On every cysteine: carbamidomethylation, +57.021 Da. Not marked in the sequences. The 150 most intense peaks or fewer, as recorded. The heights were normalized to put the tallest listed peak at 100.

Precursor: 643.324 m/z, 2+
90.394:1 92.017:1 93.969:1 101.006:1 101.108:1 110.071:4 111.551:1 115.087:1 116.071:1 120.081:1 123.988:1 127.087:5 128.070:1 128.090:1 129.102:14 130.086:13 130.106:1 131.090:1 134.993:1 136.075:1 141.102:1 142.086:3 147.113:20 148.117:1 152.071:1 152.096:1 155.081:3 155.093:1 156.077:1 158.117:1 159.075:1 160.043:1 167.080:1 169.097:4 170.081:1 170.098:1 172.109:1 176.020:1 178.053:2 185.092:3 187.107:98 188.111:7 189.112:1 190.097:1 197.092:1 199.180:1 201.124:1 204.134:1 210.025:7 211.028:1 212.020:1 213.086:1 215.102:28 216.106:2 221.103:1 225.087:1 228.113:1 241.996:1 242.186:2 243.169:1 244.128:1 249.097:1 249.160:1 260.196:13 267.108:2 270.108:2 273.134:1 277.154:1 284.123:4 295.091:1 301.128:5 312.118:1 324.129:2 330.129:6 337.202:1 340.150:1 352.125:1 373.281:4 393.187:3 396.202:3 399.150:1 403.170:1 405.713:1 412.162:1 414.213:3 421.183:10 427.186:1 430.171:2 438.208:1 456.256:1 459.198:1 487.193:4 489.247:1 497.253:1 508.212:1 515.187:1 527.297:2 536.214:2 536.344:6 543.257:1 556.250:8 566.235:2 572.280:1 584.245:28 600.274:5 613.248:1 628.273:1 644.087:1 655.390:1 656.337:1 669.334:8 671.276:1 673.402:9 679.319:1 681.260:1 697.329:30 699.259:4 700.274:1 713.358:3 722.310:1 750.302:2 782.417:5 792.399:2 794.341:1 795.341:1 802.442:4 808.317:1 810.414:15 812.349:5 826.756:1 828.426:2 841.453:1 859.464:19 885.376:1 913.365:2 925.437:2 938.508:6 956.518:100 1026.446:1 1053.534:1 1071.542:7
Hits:
#1 DVDPGEHYILK (confidence 99%)
Elemental formula: C58H88N14O19; Calculated mass: 1284.6350 Da; Share of listed intensity explained: 82%; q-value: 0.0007; Taxon: Homo sapiens; Precursor neutral mass: 1284.633 Da
Identified fragments: 101.11: immonium K, 110.07: immonium H, 127.09: int(PG-CO), 128.09: int(PG-CO) 13C, 129.10: y1-H2O, 130.09: y1-NH3, 130.11: y1-H2O 13C, 131.09: y1-NH3 13C, 136.08: immonium Y, 147.11: y1, 148.12: y1 13C, 155.08: int(PG), 185.09: int(DP-CO), 187.11: a2, 188.11: a2 13C, 189.11: a2 13C2, 197.09: b2-H2O, 213.09: int(DP), 215.10: b2, 216.11: b2 13C, 242.19: y2-H2O, 243.17: y2-NH3, 249.10: int(EH-H2O), 249.16: int(YI-CO), 260.20: y2, 267.11: int(EH), 270.11: int(DPG), 273.13: int(HY-CO), 277.15: int(YI), 284.12: int(PGE), 301.13: int(HY), 312.12: b3-H2O, 324.13: int(GEH), 330.13: b3, 337.20: y5++, 373.28: y3, 399.15: int(DPGE), 412.16: int(EHY-H2O), 414.21: int(HYI), 421.18: int(PGEH), 427.19: b4, 430.17: int(EHY), 487.19: int(GEHY), 527.30: int(HYIL), 536.34: y4, 543.26: int(EHYI), 584.25: int(PGEHY), 613.25: b6, 673.40: y5, 697.33: int(PGEHYI), 722.31: a7, 750.30: b7, 802.44: y6, 841.45: y7-H2O, 859.46: y7, 885.38: a8, 913.37: b8, 938.51: y8-H2O, 956.52: y8, 1026.45: b9, 1053.53: y9-H2O, 1071.54: y9

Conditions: The sample is from Homo sapiens. The sample: material: eccrine sweat; clinical group: healthy. Peptides were generated by digestion with trypsin. Spectrometer: Q Exactive Plus. The peak lists were processed by MaxQuant, which moves fragments of known charge to their 1+ m/z.